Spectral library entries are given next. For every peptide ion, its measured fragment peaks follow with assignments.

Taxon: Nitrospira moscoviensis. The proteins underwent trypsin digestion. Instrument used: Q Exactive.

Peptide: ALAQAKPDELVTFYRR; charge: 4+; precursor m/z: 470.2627
130.065(11%)
130.087(9%)
130.106(8%)
136.076(100%) "imm. Y"
141.066(23%)
141.102(6%)
143.118(13%)
147.112(18%)
155.082(45%)
157.134(84%) "a(2)"
158.093(12%) "y(1)-NH3"
159.076(14%)
159.092(26%)
166.050(5%)
169.086(14%)
169.133(5%)
171.113(7%)
173.129(7%)
175.119(66%) "y(1)"
182.093(8%)
183.077(13%)
183.113(7%)
183.150(35%)
185.129(26%) "b(2)"
185.165(46%)
187.071(14%)
187.144(12%)
197.080(6%)
199.180(8%)
200.103(31%)
200.140(11%)
201.124(11%)
204.135(7%)
211.146(11%)
213.087(7%)
213.160(7%)
215.140(9%)
225.110(6%)
227.127(5%)
229.117(5%)
240.171(6%)
241.059(7%)
241.105(22%)
243.133(7%)
244.166(7%)
251.104(7%)
251.126(41%)
253.106(5%)
254.150(6%)
268.165(7%)
269.136(13%)
271.140(5%) "internal AQA"
279.121(5%)
285.135(10%)
309.168(6%)
316.128(5%)
327.205(12%)
328.200(8%) "internal QAK"
339.242(6%)
342.130(13%) "internal PDE"
345.225(28%)
391.205(5%)
436.232(12%)
444.293(9%)
448.236(14%)
452.205(5%)
455.217(9%) "internal PDEL"
477.776(6%) "y(7)(2+)"
507.271(22%)
531.307(15%)
533.303(5%) "y(8)-H2O(2+)"
535.956(9%)
542.298(21%) "y(8)(2+)"
542.812(7%)
561.316(7%)
588.327(49%)
599.818(8%) "y(9)(2+)"
606.336(6%)
607.346(8%)
617.364(7%)
648.342(56%) "y(10)(2+)"
676.350(14%)
712.380(5%) "y(11)(2+)"
715.439(17%)
716.441(25%)
725.379(12%) "y(5)-NH3"
742.395(9%) "y(5)"
747.909(9%) "y(12)(2+)"
748.413(14%) "y(12)(2+)+i"
751.390(25%)
777.471(6%)
803.444(9%)
804.429(9%)
825.439(5%)
849.422(6%)
866.416(7%)
916.492(17%)
925.566(14%)
926.576(32%)
1228.297(5%)
Match probability: 0.99

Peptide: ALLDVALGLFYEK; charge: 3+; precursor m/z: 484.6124
104.468(7%)
119.050(9%)
120.081(96%) "imm. F"
123.081(24%)
126.093(9%)
127.039(11%)
129.103(34%) "y(1)-H2O"
130.087(22%) "y(1)-NH3"
133.087(27%)
136.076(44%) "imm. Y"
136.085(8%)
138.911(8%)
143.108(12%)
143.118(44%) "internal VA-CO"
145.050(12%)
147.113(42%) "y(1)"
154.123(9%)
157.134(100%) "a(2)"
171.113(24%) "internal VA"
171.150(30%)
177.112(11%)
185.129(50%) "b(2)"
187.108(15%) "internal DV-CO"
199.181(8%)
201.123(14%) "internal LD-CO"
211.143(8%)
215.101(14%) "internal DV"
229.119(23%) "internal LD"
239.176(11%)
240.134(15%)
242.149(15%) "internal ALG"
258.145(40%) "y(2)-H2O"
265.119(14%) "internal YE-CO"
271.151(11%)
276.156(34%) "y(2)"
283.145(25%) "internal FY-CO"
284.197(11%) "internal VAL"
286.141(35%) "internal DVA"
293.112(9%) "internal YE"
311.139(17%) "internal FY"
318.181(27%) "internal GLF"
323.043(19%)
328.188(11%) "internal LDV"
342.202(22%) "internal LLD"
355.234(10%) "internal ALGL"
357.178(16%)
367.236(9%)
381.127(13%)
399.222(21%) "internal LDVA"
413.241(27%) "b(4)"
439.219(44%) "y(3)"
450.279(9%)
466.251(10%)
467.293(11%)
470.262(18%)
583.347(9%) "b(6)"
586.287(50%) "y(4)"
699.376(14%) "y(5)"
707.267(8%)
756.402(43%) "y(6)"
836.199(13%)
940.505(12%) "y(8)"
1002.911(9%)
1302.996(9%)
Match probability: 0.99